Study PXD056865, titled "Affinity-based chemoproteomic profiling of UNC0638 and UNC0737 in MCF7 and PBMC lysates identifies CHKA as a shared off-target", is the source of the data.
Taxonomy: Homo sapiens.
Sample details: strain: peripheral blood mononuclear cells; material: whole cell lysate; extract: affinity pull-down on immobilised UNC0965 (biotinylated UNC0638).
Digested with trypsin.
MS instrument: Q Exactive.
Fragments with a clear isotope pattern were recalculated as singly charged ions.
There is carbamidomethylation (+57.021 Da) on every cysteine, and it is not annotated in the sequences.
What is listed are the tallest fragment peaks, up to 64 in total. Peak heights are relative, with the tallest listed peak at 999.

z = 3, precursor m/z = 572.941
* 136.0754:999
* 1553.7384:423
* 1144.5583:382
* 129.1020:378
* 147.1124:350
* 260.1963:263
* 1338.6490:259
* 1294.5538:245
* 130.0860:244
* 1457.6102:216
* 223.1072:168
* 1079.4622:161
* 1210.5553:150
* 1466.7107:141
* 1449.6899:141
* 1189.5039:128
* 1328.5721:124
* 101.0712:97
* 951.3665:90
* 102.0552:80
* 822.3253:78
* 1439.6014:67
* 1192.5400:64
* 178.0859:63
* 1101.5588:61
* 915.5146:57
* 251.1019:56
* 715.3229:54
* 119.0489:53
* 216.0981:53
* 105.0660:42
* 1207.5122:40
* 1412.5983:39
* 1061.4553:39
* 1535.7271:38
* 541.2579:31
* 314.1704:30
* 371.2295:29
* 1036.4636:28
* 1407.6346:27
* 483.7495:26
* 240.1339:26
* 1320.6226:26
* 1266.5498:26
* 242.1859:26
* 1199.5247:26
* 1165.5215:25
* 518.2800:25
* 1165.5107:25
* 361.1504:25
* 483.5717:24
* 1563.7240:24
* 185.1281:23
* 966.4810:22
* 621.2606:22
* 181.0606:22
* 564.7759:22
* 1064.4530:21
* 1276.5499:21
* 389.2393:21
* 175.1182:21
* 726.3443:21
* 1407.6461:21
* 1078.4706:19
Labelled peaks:
ion	m/z
y(1)	147.11
y(2)	260.20
y(3)	389.24
y(4)	518.28
y(7)	966.48
y(7)^2	483.75
y(8)^2	541.26
y(9)	1210.56
y(10)	1338.65
y(11)	1466.71
y(12)	1553.74
b(2)	251.10
b(9)	1199.52
b(10)	1328.57
b(11)	1457.61
y(1)-H2O	129.10
y(1)-NH3	130.09
y(2)-H2O	242.19
y(3)-H2O	371.23
y(9)-H2O	1192.54
y(11)-NH3	1449.69
y(12)-H2O	1535.73
b(3)-H2O	361.15
b(11)-H2O	1439.60
a(2)	223.11
internal SQ	216.10
immonium Q	101.07
immonium E	102.06
immonium Y	136.08
Top hit: YSQKEDRYEEEIK (almost certain, 99%)
Modifications: none | Bond coverage: 10 of 12 | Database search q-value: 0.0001 | Species: Homo sapiens | Measured neutral mass: 1715.801 Da